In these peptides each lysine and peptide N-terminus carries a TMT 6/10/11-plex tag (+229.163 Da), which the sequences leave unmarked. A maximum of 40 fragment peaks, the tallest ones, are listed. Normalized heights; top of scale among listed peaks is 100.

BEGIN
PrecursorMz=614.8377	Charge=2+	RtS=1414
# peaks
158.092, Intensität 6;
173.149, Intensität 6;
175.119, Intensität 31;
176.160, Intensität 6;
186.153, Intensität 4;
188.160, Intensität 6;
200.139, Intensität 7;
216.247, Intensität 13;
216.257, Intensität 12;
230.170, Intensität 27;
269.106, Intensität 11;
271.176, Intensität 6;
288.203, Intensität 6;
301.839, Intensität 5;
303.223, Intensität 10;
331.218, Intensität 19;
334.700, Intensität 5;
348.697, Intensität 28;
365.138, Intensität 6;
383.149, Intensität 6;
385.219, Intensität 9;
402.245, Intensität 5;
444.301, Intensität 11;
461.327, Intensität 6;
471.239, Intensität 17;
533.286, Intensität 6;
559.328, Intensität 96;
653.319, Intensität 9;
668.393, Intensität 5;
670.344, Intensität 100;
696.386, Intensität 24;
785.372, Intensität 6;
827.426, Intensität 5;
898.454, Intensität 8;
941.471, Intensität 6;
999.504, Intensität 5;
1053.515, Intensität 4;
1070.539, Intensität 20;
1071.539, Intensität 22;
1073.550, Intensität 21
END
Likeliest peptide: TLDHMNLR
How sure: confident, 99%
Mods: only the fixed ones | Precursor error: +0.9 ppm | Share of listed intensity explained: 75% | Bond coverage: 7 of 7 | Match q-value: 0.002 | Order taken from the database: none
Annotation: 175.119 y1, 288.203 y2, 402.245 y3, 533.286 y4, 670.344 y5, 785.372 y6, 898.454 y7, 331.218 b1, 444.301 b2, 559.328 b3, 696.386 b4, 348.697 b4 2+, 827.426 b5, 941.471 b6, 471.239 b6 2+, 158.092 y1-NH3, 271.176 y2-NH3, 385.219 y3-NH3, 653.319 y5-NH3, 303.223 a1, 668.393 a4, 269.106 int. HM, 383.149 int. HMN, 230.170 cleaved tag

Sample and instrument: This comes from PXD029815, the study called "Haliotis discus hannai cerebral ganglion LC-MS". Source organism: Haliotis discus hannai. Sample conditions: run type: fraction series; material: cerebral ganglion; time of day: 00:00 (group D) and 12:00 (group L) mixed in TMT set. The digesting enzyme was trypsin. How were the spectra acquired? On LTQ FT, using HCD.